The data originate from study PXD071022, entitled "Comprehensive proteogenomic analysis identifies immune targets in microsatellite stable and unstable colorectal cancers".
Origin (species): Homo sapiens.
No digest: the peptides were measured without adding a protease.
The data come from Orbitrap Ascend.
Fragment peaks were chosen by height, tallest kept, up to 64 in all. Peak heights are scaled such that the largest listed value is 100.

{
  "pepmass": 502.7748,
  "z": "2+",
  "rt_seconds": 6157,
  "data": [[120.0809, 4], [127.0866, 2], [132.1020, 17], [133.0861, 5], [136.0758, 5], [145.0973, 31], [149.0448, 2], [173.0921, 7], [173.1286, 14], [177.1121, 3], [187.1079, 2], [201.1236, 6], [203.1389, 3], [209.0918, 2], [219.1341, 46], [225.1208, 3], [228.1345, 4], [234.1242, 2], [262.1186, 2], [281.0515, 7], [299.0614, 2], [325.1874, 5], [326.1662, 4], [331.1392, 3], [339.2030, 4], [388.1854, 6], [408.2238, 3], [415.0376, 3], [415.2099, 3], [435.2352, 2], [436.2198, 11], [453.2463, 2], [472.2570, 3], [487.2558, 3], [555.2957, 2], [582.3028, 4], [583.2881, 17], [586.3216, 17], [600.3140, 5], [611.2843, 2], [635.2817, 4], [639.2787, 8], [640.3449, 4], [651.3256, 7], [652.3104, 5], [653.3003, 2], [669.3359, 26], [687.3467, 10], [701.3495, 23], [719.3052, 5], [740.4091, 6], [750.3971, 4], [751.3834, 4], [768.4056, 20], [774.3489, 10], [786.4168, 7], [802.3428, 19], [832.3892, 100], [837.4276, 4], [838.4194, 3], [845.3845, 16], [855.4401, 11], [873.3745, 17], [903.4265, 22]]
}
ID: QPINFSVSL
Reliability: confident
Modified residues: none | Monoisotopic mass: 1003.5338 Da | Precursor error: +1.2 ppm | Matched intensity: 34% | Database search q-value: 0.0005 | Protein match: Protein transport protein Sec16A (SEC16A, O15027) | Location: 841-849 | Precursor neutral mass: 1003.535 Da
Matched peaks:
  219.1341 y2
  669.3359 b6-H2O
  768.4056 b7-H2O
  583.2881 b5-NH3
  132.1020 y1
  855.4401 b8-H2O
  436.2198 b4-NH3
  687.3467 b6
  786.4168 b7
  201.1236 y2-H2O
  325.1874 internal PIN
  600.3140 b5
  120.0809 imm. F
  339.2030 b3
  582.3028 b5-H2O
  472.2570 internal PINF
  453.2463 b4
  435.2352 b4-H2O
  209.0918 b2-NH3